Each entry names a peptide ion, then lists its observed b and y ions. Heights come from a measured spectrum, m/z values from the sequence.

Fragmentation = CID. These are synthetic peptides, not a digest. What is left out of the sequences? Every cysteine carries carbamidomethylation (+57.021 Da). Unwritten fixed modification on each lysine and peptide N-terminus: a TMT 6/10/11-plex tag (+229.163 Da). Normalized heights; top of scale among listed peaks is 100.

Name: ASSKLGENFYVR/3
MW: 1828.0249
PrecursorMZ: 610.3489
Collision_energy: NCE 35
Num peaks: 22
175.119 4 y1
274.187 2 y2
301.207 6 b1
388.239 3 b2
416.768 18 b4^2+
437.251 3 y3
473.310 10 b5^2+
475.271 3 b3
501.821 12 b6^2+
566.342 31 b7^2+
584.319 5 y4
623.364 36 b8^2+
677.888 4 y9^2+
696.898 97 b9^2+
698.362 33 y5
721.404 8 y10^2+
764.920 49 y11^2+
778.430 100 b10^2+
827.405 13 y6
827.964 69 b11^2+
884.426 11 y7
997.510 6 y8

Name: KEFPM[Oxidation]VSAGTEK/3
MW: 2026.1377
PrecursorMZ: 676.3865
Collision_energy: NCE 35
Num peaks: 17
358.739 71 b2^2+
376.276 43 y1
432.273 57 b3^2+
505.318 29 y2
554.317 57 b5^2+
582.810 29 y9^2+
603.852 71 b6^2+
606.366 43 y3
647.367 86 b7^2+
663.387 100 y4
711.397 29 b9^2+
716.471 14 b2
734.425 57 y5
821.457 71 y6
826.442 29 b11^2+
863.539 43 b3
920.525 29 y7

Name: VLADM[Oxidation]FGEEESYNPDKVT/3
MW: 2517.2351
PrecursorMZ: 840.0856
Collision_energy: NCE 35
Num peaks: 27
329.239 5 b1
394.739 10 y5^2+
442.323 7 b2
451.761 7 y6^2+
513.360 7 b3
533.293 3 y7^2+
576.392 7 y3
628.387 3 b4
641.330 5 y9^2+
691.419 5 y4
705.851 3 y10^2+
770.372 7 y11^2+
775.422 17 b5
788.472 100 y5
798.883 3 y12^2+
902.514 50 y6
922.491 23 b6
979.512 10 b7
1065.578 10 y7
1108.555 33 b8
1150.562 13 b16^2+
1152.610 7 y8
1237.597 13 b9
1366.640 13 b10
1453.672 3 b11
1616.735 5 b12
1730.778 3 b13

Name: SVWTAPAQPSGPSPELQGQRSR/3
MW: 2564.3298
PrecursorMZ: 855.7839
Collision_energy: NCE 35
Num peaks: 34
262.151 2 y2
302.170 1 y5^2+
317.202 16 b1
416.271 25 b2
422.741 26 y7^2+
535.789 9 y9^2+
546.311 1 y4
602.350 22 b3
603.332 6 y5
656.342 16 y12^2+
699.858 2 y13^2+
703.398 31 b4
731.391 8 y6
774.435 84 b5
812.414 10 y15^2+
844.475 15 y7
847.932 1 y16^2+
871.488 4 b6
896.458 40 y17^2+
931.977 34 y18^2+
942.525 15 b7
973.517 5 y8
982.501 60 y19^2+
1070.583 60 b8
1075.541 100 y20^2+
1125.075 51 y21^2+
1152.600 2 b20^2+
1167.636 2 b9
1196.116 22 b21^2+
1254.668 8 b10
1311.689 6 b11
1398.708 1 y13
1495.774 10 b13
1721.870 6 b15

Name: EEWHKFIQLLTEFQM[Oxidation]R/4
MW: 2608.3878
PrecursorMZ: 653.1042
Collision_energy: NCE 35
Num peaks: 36
322.154 1 y2
390.222 9 b5^3+
406.200 3 b4^2+
414.189 3 y6^2+
439.245 17 b6^3+
450.213 3 y3
470.731 2 y7^2+
476.940 22 b7^3+
488.255 6 b2
519.626 75 b8^3+
557.320 100 b9^3+
584.829 3 b5^2+
591.303 2 y9^2+
595.015 52 b10^3+
597.281 13 y4
628.698 8 b11^3+
658.364 3 b6^2+
671.712 13 b12^3+
674.335 1 b3
708.054 8 y14^3+
714.906 13 b7^2+
720.735 2 b13^3+
721.379 3 y11^2+
726.324 12 y5
763.421 8 b14^3+
778.935 6 b8^2+
812.433 3 b15^3+
827.372 31 y6
835.477 15 b9^2+
892.019 10 b10^2+
900.008 2 y12^2+
940.456 9 y7
942.543 3 b11^2+
1007.064 2 b12^2+
1053.540 4 y8
1181.598 3 y9